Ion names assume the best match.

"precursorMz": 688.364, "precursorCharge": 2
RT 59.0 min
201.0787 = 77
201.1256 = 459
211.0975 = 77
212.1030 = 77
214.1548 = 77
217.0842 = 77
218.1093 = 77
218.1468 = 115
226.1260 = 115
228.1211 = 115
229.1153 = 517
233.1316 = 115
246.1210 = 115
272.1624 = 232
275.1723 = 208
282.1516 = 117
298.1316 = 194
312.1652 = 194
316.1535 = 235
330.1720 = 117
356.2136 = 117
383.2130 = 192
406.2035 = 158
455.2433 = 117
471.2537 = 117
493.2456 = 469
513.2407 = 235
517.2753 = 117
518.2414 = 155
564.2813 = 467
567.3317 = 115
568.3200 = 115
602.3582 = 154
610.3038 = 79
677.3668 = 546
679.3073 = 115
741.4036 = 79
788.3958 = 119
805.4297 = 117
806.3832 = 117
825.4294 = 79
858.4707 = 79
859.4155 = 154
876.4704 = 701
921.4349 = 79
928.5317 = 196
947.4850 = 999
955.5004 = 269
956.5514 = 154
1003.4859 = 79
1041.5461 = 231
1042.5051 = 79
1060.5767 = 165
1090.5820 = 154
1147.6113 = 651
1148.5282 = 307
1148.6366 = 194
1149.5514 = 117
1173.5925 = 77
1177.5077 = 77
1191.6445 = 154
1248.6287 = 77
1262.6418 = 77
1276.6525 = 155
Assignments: y2 +QK 275.1723; y4 +SM 493.2456; y5 +A 564.2813; y6 +L 677.3668; y7 +Q 805.4297; y8 +A 876.4704; y9 +A 947.4850; y10 +L 1060.5767; y11 +S 1147.6113; y12 +E 1276.6525; b2 +VE 229.1153; b3 +S 316.1535; y7-NH3 788.3958; a2 201.1256; int(ES) 217.0842; int(SLA) 272.1624
Proposed peptide: VESLAAQLASMQK
Confidence in the match: confident, 99%
Calculated mass: 1374.7177 Da | Intensity explained: 50% | Backbone bonds with an ion: 10 of 12 | Observed mass: 1374.713 Da | Stretches of unproven order: S10-M11, Q12-K13

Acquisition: The sample analysed here came from Oncorhynchus mykiss. The sample: material: posterior intestinal mucosa; treatment: Yersinia ruckeri biotype 1 (CSF007-82) bath exposure; time: 3 days post exposure; extract: FASP tryptic digest. Protease for the digest: trypsin. What were the spectra measured on? TripleTOF 5600.